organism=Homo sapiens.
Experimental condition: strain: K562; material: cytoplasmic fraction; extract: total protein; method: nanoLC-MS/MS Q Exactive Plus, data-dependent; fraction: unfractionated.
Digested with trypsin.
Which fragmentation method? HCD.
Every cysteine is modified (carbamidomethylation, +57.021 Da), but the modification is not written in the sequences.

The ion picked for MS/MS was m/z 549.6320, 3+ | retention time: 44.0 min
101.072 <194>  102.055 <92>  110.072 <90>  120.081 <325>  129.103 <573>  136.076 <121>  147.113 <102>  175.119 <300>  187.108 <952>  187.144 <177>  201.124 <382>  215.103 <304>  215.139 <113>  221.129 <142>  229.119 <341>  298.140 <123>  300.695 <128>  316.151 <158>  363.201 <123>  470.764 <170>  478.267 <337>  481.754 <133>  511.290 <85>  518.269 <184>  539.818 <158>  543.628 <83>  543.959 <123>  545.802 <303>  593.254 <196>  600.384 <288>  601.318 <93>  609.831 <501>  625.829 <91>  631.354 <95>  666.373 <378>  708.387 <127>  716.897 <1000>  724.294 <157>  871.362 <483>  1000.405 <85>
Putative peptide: DVTLQKQCVPFRR, 99%
Theoretical neutral mass: 1645.8722 Da
Precursor mass error: +1.2 ppm
Intensity explained: 63%
Cleavages seen: 7 of 12
Species: Homo sapiens
Assignments:
Q immonium 101.072
F immonium 120.081
y1+ 175.119
a2+ 187.108
internal TL-CO 187.144
internal VT 201.124
b2+ 215.103
internal TL 215.139
b3-H2O+ 298.140
b3+ 316.151
y11+++ 478.267
y7++ 481.754
y12+++ 511.290
parent-H2O+++ 543.628
parent-NH3+++ 543.959
y8++ 545.802
y9-NH3++ 601.318
y9++ 609.831
y10++ 666.373
y11-NH3++ 708.387
y11++ 716.897